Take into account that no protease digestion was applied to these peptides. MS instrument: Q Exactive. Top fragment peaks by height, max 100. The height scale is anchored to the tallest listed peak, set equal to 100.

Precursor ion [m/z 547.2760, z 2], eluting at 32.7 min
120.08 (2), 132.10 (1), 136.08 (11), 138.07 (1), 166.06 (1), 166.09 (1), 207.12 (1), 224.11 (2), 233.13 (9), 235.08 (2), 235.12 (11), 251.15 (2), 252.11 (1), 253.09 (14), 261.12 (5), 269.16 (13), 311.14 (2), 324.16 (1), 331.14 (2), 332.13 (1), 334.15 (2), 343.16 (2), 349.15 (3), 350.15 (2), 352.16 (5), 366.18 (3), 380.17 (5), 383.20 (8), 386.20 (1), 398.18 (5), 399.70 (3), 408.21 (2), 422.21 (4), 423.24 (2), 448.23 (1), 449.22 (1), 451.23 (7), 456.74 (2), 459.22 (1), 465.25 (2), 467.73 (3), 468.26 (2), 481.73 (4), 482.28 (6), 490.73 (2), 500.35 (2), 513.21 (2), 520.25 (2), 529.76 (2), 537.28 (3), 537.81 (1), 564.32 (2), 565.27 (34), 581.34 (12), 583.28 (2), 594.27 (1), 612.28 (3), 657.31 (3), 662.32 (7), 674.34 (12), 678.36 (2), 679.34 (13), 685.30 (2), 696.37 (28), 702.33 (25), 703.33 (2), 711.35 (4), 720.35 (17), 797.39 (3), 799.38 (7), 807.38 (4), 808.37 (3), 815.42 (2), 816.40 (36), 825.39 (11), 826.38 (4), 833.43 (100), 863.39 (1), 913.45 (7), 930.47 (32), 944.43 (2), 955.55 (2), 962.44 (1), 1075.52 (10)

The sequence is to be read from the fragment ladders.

The precursor is at m/z 547.2760, its charge is 2+, and its neutral mass is 1092.537 Da.

From the C-terminus, the y series, with water plus one proton (19.018) as its origin:
y1 132.10: +113.08 = L/I
y2 269.16: +137.06 = H
y3 383.20: +114.04 = N
y4 482.28: +99.08 = V
y5 581.34: +99.06 = V
y6 696.37: +115.03 = D
y7 833.43: +137.06 = H
y8 930.47: +97.04 = P
Between the last y ion and the whole peptide (MH+): 163.07 = Y

With a proton (1.007) as the starting point, the b ladder from the N-terminus reads:
b2 261.12: +260.11 = a gap consistent with L/I + M(+15.99), or P + Y
b3 398.18: +137.06 = H
b4 513.21: +115.03 = D
b5 612.28: +99.07 = V
b6 711.35: +99.07 = V
b7 825.39: +114.04 = N
b8 962.44: +137.05 = H
From the final b ion to the whole peptide (MH+ minus water): 113.09 = L/I

Match = YPHDVVNHL, mass (calc.) = 1092.535 Da. The steps do not tell L from I, so the letters chosen there are not shown by the ladders.

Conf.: 99%
Peaks accounted for: y1 (132.10) | imm Y (136.08) | PH-28 internal (207.12) | NH-28 internal (224.11) | a2 (233.13) | PH internal (235.12) | y2-18 (251.15) | NH internal (252.11) | HD internal (253.09) | b2 (261.12) | y2 (269.16) | PHD internal (350.15) | HDV internal (352.16) | y3-17 (366.18) | b3-18 (380.17) | y3 (383.20) | b3 (398.18) | y7-18(2+) (408.21) | PHDV internal (449.22) | HDVV internal (451.23) | y8-18(2+) (456.74) | y4-17 (465.25) | b8(2+) (481.73) | y4 (482.28) | b4 (513.21) | y5-17 (564.32) | y5 (581.34) | b5-18 (594.27) | b5 (612.28) | PHDVVN internal (662.32) | y6-18 (678.36) | y6-17 (679.34) | y6 (696.37) | b6 (711.35) | a7 (797.39) | b7-18 (807.38) | b7-17 (808.37) | y7-18 (815.42) | y7-17 (816.40) | b7 (825.39) | y7 (833.43) | y8-17 (913.45) | y8 (930.47) | b8-18 (944.43) | b8 (962.44)